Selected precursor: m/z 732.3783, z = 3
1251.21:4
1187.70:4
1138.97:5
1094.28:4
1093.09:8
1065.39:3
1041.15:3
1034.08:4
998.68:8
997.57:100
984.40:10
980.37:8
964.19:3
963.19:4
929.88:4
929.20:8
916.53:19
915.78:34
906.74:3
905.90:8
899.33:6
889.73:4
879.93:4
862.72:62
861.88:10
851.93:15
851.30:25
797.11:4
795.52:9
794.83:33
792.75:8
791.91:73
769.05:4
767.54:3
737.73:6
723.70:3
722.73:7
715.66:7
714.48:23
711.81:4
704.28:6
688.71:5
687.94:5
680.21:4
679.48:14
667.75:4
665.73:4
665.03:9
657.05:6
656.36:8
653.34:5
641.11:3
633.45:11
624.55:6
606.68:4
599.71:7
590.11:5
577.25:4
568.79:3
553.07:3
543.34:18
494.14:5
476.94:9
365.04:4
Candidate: SNYEINYIIRPNIEEEAK (prob. 99%)
Mods: none | Chemical formula: C97H151N25O33 | Neutral mass: 2194.113 Da | Order taken from the database: S1-Y3, N6-Y7, P11-K18
Peak labels: 365.04 b3 | 494.14 b4 | 543.34 y9++ | 656.36 y11++ | 704.28 b6-NH3 | 794.83 y13++ | 851.30 y14++ or b14-H2O++ | 915.78 y15++ | 929.20 y8 | 997.57 y16++ or b8

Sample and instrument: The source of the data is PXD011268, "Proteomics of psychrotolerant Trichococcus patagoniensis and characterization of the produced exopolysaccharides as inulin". The sample comes from Trichococcus patagoniensis. Sample details: strain: DSM 18806T; material: cells; treatment: growth at 0 °C; extract: French press lysate, in-gel tryptic digest; fraction: gel slice d. Digestion enzyme: trypsin. Which instrument and fragmentation? LTQ Orbitrap and CID. Fragment masses are of low resolution, good to about 0.5 m/z.